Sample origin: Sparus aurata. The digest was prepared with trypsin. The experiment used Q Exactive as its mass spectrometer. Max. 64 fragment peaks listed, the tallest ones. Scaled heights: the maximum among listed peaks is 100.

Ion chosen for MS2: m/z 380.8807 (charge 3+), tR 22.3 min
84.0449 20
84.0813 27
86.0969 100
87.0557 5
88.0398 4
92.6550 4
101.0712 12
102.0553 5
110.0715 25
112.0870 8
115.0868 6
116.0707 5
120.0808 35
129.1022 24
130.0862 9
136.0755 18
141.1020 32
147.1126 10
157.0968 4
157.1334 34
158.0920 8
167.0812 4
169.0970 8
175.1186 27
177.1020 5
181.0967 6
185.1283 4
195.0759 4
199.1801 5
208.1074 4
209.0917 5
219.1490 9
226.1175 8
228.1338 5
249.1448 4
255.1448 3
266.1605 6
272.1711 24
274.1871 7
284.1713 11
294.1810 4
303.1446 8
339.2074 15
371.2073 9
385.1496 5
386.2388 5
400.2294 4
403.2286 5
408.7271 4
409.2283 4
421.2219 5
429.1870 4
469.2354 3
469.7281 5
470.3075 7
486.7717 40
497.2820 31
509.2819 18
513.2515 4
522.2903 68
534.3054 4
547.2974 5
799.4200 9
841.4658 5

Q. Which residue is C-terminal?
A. Arginine (R)

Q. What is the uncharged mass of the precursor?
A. The value is 1139.620 Da, the product of (m/z − 1.00728) and 3.

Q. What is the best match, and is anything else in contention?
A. PAGVYRPPGAR (very high, 99%)

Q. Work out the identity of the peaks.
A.
- 112.0870: imm R-NH3
- 136.0755: imm Y
- 141.1020: a2
- 158.0920: y1-NH3
- 169.0970: b2
- 175.1186: y1
- 208.1074: b3-H2O
- 226.1175: b3
- 228.1338: AGV internal
- 249.1448: y5 2+
- 371.2073: b7 2+
- 400.2294: y4
- 408.7271: y7 2+
- 409.2283: y7 2+ M+1
- 486.7717: y9 2+
- 497.2820: y5
- 522.2903: y10 2+
- 799.4200: y7-NH3

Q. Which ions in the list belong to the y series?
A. y1, y4, y5, y7, y9 and y10.

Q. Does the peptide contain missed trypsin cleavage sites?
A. Missed cleavages: none.

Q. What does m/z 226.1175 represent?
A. Ion: b3. m/z: 226.1175. Corresponds to the first 3 residues (PAG), charge 1+.

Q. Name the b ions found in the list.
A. b2, b3 and b7.